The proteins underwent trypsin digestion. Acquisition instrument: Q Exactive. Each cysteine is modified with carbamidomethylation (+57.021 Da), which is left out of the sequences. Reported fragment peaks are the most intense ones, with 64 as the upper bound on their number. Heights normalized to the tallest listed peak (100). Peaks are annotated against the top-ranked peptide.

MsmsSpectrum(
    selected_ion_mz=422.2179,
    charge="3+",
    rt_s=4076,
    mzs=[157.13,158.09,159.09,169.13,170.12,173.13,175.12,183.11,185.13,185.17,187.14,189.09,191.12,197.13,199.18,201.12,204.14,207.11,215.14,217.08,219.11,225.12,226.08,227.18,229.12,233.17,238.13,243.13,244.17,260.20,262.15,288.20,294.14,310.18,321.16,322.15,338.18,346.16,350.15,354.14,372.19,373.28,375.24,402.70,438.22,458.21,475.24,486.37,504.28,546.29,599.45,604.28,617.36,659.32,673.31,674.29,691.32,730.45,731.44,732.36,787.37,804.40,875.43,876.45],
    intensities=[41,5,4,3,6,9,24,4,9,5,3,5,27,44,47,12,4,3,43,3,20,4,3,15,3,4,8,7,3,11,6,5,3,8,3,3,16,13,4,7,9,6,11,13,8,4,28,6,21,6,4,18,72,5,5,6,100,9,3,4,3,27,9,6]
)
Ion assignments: 175.12 -> y1, 262.15 -> y2, 158.09 -> b3^2, 604.28 -> b6, 691.32 -> b7, 346.16 -> b7^2, 804.40 -> b8, 402.70 -> b8^2, 875.43 -> b9, 438.22 -> b9^2, 673.31 -> b7-H2O, 674.29 -> b7-NH3, 787.37 -> b8-NH3
What it could be:
#1 TGRMASSLAQSR (prob. 98%)
Modified residues: none
Calculated monoisotopic mass: 1263.6354 Da
Backbone bonds with an ion: 7 of 11
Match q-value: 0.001
Residues whose order the peaks leave open: T1-R3, M4-S6